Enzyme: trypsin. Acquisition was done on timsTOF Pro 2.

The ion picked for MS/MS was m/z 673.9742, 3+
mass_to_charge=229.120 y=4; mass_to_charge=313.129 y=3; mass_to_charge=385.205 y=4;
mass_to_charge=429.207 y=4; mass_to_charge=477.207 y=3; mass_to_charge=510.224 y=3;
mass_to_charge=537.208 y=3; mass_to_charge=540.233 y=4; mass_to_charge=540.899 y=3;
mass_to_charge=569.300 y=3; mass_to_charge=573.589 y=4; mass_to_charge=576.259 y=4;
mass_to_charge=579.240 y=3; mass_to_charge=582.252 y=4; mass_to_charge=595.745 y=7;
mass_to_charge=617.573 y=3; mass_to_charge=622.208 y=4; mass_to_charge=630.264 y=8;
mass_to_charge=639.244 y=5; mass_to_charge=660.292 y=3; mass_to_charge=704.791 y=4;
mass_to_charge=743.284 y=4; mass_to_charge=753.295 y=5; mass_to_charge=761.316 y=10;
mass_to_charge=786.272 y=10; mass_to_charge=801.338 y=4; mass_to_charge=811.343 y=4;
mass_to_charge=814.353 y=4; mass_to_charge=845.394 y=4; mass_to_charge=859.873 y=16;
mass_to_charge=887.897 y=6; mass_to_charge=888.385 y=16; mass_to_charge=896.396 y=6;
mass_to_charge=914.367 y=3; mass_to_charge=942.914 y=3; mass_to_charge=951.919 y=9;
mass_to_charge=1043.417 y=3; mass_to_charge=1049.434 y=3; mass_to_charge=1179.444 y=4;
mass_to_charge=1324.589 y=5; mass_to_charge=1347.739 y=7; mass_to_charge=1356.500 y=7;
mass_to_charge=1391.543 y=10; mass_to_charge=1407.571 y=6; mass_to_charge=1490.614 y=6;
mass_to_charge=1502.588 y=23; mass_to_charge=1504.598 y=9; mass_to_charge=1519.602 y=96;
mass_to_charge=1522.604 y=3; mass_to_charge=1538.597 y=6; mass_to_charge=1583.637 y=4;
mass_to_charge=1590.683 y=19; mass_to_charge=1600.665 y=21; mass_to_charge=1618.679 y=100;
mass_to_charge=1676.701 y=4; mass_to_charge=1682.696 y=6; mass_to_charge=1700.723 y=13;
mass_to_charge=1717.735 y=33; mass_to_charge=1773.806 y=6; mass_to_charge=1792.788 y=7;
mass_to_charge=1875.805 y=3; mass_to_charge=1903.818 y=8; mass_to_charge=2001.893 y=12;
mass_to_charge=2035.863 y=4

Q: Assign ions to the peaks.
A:
639.24  b5
786.27  b6 +M[Oxidation]
914.37  b7 +K
1043.42  b8 +E
595.75  b9++ +F
1391.54  b11 +SN
1519.60  b12 +Q
1618.68  b13 +V
1717.74  b14 +V
887.90  b15++ +G
951.92  b16++ +Q
229.12  y2-NH3
385.21  y4-NH3
622.21  b5-NH3
630.26  b10-H2O++
1502.59  b12-NH3
1600.67  b13-H2O
801.34  b13-NH3++
1700.72  b14-NH3
942.91  b16-H2O++
1590.68  a13
429.21  int. SNQV
477.21  int. FSNQ

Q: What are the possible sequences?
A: NHEEEM[Oxidation]KEFSNQVVGQV
Conf.: 0.99

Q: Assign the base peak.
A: m/z 1618.679 corresponds to b13, i.e. the first 13 residues (NHEEEMKEFSNQV), charge 1+.

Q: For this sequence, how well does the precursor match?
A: Calc. m/z 673.9741, error +0.2 ppm.

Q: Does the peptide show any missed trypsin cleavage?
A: Missed cleavages: 1; C-terminal to K7.

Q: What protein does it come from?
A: Keratin, type I cytoskeletal 13 (KRT13, P13646), residues 242 to 258.